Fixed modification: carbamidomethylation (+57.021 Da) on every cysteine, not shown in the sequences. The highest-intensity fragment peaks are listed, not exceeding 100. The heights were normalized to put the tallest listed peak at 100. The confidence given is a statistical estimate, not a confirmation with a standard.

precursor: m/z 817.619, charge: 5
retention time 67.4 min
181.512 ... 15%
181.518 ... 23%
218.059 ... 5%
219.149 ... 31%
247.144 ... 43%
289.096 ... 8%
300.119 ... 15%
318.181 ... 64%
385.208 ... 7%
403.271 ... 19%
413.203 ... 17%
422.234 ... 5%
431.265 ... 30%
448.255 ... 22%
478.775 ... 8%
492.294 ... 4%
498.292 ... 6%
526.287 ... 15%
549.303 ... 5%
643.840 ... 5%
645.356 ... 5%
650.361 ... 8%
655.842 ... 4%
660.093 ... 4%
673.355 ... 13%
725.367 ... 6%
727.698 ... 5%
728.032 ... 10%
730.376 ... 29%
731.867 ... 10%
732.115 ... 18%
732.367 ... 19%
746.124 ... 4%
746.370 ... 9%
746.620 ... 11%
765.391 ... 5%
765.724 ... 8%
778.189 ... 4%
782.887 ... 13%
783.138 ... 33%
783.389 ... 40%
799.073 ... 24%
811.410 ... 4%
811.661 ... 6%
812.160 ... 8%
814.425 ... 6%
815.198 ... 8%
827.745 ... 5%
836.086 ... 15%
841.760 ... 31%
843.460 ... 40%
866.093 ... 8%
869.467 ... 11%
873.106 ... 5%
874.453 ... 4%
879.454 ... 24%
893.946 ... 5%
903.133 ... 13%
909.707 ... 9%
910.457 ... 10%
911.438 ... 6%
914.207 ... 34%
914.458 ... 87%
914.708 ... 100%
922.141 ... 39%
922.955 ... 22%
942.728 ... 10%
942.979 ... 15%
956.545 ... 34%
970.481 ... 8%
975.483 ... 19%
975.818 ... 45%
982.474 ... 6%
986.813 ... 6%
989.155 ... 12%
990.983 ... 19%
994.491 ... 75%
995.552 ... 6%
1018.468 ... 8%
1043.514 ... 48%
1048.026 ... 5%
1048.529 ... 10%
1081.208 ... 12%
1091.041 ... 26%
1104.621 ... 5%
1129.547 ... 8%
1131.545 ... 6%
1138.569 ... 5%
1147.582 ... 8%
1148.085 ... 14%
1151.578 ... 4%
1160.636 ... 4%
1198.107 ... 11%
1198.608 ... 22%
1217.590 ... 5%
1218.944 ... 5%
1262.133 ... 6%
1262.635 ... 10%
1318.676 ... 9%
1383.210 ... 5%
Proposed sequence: VFAIPSDLLFGCGALQTLSLHGCPIRPDELQETPGFK - very high
Elemental formula: C184H287N47O54S2
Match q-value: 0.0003
Residues whose order the peaks leave open: V1-F2, P5-D7, S19-L20, H21-G22, C23-D28, E29-E32, P34-K37
Assignments:
mz,ion
448.255,y4
549.303,y5
1048.529,y9
893.946,y15++
990.983,y17++
1091.041,y19++
727.698,y19+++
1147.582,y20++
1198.107,y21++
799.073,y21+++
1262.133,y22++
841.760,y22+++
1318.676,y23++
879.454,y23+++
903.133,y24+++
922.141,y25+++
975.483,y26+++
994.491,y27+++
1043.514,y28+++
1081.208,y29+++
247.144,b2
318.181,b3
431.265,b4
730.376,b7
843.460,b8
956.545,b9
1160.636,b11
982.474,y17-NH3++
1138.569,y20-H2O++
219.149,a2
403.271,a4
218.059,int. GC
289.096,int. CGA
300.119,int. PSD
413.203,int. IPSD
526.287,int. PSDLL
673.355,int. PSDLLF
728.032,y19+++ iso1
975.818,y26+++ iso1
1148.085,y20++ iso1
1198.608,y21++ iso1
1262.635,y22++ iso1

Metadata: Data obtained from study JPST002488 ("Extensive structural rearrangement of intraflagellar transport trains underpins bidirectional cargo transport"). Sample organism: Chlamydomonas reinhardtii. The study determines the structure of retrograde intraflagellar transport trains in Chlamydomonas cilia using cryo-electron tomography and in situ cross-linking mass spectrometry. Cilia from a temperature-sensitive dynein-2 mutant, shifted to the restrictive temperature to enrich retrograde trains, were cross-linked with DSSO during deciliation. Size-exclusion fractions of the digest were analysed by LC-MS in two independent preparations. Digestion enzyme: trypsin. Note that the instrument was Orbitrap Eclipse.